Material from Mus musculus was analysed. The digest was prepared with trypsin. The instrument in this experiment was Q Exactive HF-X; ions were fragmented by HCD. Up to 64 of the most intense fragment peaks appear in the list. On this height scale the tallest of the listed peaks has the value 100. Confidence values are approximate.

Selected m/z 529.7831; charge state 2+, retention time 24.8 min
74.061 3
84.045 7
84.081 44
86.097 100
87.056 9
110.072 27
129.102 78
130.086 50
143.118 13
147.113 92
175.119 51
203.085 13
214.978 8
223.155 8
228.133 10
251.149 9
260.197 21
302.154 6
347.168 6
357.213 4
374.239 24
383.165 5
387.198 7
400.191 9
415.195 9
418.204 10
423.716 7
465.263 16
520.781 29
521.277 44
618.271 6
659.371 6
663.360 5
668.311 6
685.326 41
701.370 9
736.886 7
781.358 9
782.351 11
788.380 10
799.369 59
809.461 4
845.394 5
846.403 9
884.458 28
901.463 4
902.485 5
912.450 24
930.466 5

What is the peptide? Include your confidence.
* ENRGLDNLK: 99%

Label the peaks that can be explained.
86.097 -> L/I immonium, 147.113 -> y1, 129.102 -> y1-18, 799.369 -> b7, 130.086 -> y1-17, 84.081 -> K-17 immonium, 685.326 -> b6, 520.781 -> prec-18^2+, 884.458 -> a8, 374.239 -> y3, 912.450 -> b8, 260.197 -> y2, 465.263 -> y8^2+, 228.133 -> int(NL), 781.358 -> b7-18, 400.191 -> b3, 87.056 -> N immonium, 84.045 -> E-18 immonium, 659.371 -> y6, 383.165 -> b3-17, 357.213 -> y3-17

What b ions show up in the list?
b3, b6, b7 and b8.

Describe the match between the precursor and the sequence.
0.0 ppm, based on a calculated m/z of 529.7831.

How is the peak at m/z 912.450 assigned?
Assignment for m/z 912.450: b8, i.e. the first 8 residues (ENRGLDNL), charge 1+.

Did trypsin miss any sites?
Missed cleavage count: 1; located after R3.